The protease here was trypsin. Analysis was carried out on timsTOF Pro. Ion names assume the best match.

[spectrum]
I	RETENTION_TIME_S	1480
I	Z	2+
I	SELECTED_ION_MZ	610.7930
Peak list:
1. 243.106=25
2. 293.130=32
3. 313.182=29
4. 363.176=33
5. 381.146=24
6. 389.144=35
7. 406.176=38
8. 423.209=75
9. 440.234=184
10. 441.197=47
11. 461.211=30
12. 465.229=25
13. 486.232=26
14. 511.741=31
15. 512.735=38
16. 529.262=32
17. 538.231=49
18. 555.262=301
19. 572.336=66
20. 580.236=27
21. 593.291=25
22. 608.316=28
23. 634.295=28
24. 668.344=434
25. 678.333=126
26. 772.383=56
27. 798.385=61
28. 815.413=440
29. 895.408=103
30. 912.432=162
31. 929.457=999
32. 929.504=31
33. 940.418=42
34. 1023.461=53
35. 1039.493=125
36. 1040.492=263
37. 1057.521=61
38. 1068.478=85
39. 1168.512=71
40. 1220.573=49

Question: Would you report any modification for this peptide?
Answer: No modifications to list.

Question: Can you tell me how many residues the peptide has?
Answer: 9 residues in total.

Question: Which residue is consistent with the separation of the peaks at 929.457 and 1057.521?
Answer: Gap 128.064: glutamine (Q), residue mass 128.059.

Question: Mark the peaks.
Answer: 440.23 -> y3 | 555.26 -> y4 | 668.34 -> y5 | 815.41 -> y6 | 929.46 -> y7 | 465.23 -> y7 2+ | 1057.52 -> y8 | 529.26 -> y8 2+ | 406.18 -> b3 | 423.21 -> y3-NH3 | 538.23 -> y4-NH3 | 798.39 -> y6-NH3 | 912.43 -> y7-NH3 | 1039.49 -> y8-H2O | 1040.49 -> y8-NH3 | 389.14 -> b3-NH3 | 1220.57 -> precursor | 243.11 -> int QN

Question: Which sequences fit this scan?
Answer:
1) YQNFLDQHR (0.99)

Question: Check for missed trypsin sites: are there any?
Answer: The peptide contains none.